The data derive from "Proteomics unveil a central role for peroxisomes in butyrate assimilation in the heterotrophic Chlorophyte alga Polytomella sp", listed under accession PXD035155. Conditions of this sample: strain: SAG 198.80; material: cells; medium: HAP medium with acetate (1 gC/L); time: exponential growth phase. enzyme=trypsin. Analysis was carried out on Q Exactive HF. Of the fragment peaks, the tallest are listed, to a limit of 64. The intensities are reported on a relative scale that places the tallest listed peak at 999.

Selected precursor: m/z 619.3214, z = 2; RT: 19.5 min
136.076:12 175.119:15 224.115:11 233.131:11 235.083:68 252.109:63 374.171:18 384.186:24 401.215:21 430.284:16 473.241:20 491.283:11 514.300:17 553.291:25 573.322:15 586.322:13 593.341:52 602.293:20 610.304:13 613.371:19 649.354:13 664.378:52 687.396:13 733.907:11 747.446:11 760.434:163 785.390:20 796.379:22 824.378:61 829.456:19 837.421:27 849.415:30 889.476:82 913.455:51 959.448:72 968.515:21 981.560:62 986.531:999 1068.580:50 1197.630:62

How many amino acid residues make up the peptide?
It contains 10 residues.

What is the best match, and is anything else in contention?
NHPEFVLPER (0.99)

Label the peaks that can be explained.
y1 +R	175.119
y3 +PE	401.215
y4 +L	514.300
y5 +V	613.371
y6 +F	760.434
y7 +E	889.476
y8 +P	986.531
b2 +NH	252.109
b7	837.421
y3-NH3	384.186
y8-H2O	968.515
y9-H2O^2+	553.291
b2-NH3	235.083
a2	224.115
internal-PEF	374.171
internal-PEFV	473.241
internal-PEFVL	586.322